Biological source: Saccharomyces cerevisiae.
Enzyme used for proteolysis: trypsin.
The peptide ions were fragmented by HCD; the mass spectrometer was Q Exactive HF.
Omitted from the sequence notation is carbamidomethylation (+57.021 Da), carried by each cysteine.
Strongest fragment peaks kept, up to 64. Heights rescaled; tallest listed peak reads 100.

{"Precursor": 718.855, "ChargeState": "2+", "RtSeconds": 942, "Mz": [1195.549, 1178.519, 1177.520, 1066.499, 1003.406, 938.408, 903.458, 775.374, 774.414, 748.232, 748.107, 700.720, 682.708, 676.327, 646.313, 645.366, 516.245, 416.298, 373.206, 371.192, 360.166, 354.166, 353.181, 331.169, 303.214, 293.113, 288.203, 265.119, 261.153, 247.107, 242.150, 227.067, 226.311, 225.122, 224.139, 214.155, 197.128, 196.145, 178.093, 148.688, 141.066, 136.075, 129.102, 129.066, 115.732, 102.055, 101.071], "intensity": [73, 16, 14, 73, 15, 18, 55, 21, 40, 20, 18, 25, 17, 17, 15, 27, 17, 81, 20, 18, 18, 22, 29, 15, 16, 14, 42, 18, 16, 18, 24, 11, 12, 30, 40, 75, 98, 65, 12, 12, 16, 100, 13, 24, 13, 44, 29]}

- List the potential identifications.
  1. QLEYEENDLRK | confident, 99%

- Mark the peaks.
  101.071 is a1+; 102.055 is immonium E; 129.102 is y1-H2O+; 136.075 is immonium Y; 214.155 is a2+; 224.139 is b2-H2O+; 225.122 is b2-NH3+; 242.150 is b2+; 265.119 is EY-CO internal; 293.113 is EY internal; 303.214 is y2+; 353.181 is b3-H2O+; 354.166 is b3-NH3+; 371.192 is b3+; 416.298 is y3+; 516.245 is b4-H2O+; 645.366 is y5+; 646.313 is y10-NH3++; 774.414 is y6+; 903.458 is y7+; 1003.406 is b8-H2O+; 1066.499 is y8+; 1178.519 is y9-NH3+; 1195.549 is y9+

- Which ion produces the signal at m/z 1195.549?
  What appears at m/z 1195.549 is y9+, namely the last 9 residues (EYEENDLRK), charge 1+.

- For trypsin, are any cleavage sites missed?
  1; cleavage was missed after R10.

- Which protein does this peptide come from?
  NEDD8-activating enzyme E1 regulatory subunit (ULA1, Q12059), residues 79 to 89.